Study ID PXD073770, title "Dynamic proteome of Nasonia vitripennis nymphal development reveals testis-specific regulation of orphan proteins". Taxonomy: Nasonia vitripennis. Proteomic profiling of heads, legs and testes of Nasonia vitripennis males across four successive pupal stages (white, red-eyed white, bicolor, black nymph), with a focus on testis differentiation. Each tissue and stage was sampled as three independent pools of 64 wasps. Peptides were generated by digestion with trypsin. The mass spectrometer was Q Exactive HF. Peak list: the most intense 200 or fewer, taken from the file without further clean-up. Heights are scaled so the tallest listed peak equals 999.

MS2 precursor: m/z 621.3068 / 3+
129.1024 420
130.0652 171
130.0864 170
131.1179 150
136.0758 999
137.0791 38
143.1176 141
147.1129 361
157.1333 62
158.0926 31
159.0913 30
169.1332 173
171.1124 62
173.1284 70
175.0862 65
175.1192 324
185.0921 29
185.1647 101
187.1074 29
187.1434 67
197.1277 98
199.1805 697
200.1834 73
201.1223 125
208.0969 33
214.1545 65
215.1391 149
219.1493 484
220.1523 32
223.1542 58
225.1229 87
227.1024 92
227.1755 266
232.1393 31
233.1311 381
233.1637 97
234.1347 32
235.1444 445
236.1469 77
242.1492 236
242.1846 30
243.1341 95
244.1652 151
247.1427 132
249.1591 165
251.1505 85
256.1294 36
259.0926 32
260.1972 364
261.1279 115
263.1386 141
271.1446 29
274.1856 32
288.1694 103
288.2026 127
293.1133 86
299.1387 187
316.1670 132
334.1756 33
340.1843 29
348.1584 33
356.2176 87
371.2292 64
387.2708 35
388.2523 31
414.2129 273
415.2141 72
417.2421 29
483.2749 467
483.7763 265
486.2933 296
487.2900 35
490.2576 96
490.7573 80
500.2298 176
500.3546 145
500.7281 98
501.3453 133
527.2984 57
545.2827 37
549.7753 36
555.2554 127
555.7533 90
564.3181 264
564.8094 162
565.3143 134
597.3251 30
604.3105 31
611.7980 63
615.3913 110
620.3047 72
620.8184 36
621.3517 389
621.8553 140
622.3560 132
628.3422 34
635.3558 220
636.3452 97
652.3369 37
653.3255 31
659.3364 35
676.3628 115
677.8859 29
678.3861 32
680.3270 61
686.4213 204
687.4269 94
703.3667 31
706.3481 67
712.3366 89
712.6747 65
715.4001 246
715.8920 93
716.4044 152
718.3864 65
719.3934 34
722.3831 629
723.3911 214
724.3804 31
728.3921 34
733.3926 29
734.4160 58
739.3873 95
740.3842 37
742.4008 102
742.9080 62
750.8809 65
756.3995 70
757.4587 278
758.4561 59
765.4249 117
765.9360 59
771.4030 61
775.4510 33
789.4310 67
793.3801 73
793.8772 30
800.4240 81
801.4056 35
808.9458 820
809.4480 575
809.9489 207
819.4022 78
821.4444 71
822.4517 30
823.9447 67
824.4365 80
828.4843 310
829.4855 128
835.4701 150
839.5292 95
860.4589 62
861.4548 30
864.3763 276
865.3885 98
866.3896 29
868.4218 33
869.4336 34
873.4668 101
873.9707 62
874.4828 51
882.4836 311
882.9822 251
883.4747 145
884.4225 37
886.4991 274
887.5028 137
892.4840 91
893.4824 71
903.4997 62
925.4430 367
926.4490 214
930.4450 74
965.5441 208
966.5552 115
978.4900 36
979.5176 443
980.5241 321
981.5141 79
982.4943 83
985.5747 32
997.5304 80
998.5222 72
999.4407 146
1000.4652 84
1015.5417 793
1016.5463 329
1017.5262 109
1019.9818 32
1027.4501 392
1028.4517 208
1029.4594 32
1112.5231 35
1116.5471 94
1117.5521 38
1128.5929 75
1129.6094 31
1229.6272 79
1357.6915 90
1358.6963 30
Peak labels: 175.1192 is y1+ +R | 288.2026 is y2+ +L | 417.2421 is y3+ +E | 564.3181 is y4+ +F | 635.3558 is y5+ +A | 722.3831 is y6+ +S | 835.4701 is y7+ +L | 793.3801 is y14++ | 864.3763 is b8+ | 1027.4501 is b9+ +Y | 158.0926 is y1-NH3+ | 981.5141 is y8-NH3+ | 249.1591 is a2+ | 136.0758 is Y immonium | 137.0791 is Y immonium 13C | 723.3911 is y6+ 13C | 793.8772 is y14++ 13C | 1028.4517 is b9+ 13C | 1029.4594 is b9+ 13C2
Proposed sequence: LYDRDGSGYLSAFELR
Confidence in the match: near certain, 99%
PTMs: none
Chemical formula: C83H124N22O27
Precursor mass error: -1.1 ppm
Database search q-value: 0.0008
Protein: Calpain-A (100119123, A0A7M7J1S0)
Organism: Nasonia vitripennis
Observed mass: 1860.899 Da
Residues the ladder does not order: L1-Y2, D3-G8
Probably co-isolated: LIEEAADLIVR, charge 2, m/z 621.36; its peaks: 227.1755 is b2+ | 274.1856 is y2+ | 356.2176 is b3+ | 387.2708 is y3+ | 500.3546 is y4+ | 686.4213 is y6+ | 757.4587 is y7+ | 886.4991 is y8+ | 1015.5417 is y9+